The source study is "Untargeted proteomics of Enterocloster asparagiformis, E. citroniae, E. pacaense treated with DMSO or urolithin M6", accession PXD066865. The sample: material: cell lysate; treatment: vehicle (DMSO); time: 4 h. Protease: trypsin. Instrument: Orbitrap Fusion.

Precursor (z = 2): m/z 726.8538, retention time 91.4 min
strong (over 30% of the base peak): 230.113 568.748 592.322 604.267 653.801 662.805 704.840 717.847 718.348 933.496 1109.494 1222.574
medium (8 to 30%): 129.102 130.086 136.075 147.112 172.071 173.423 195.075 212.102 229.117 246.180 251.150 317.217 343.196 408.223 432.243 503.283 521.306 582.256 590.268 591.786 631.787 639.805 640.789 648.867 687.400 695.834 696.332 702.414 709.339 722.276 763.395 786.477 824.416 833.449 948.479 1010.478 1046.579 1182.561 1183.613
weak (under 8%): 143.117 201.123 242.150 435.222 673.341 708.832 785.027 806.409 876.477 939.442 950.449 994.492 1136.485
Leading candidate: GNVTAADVAIADAVK, carrying a calcium ion in place of two protons (+37.947 Da) at an undetermined site, 75%; else anything else, 25%
Measured neutral mass: 1451.693 Da
Identified fragments:
129.102	y1-18
130.086	y1-17
147.112	y1
172.071	b2
246.180	y2
317.217	y3
343.196	VTAA internal
432.243	y4
503.283	y5
591.786	y12(2+)
687.400	y7
717.847	parent-18(2+)
718.348	parent-18(2+) iso1
786.477	y8
939.442	y9
1010.478	y10
1136.485	b12
1182.561	y12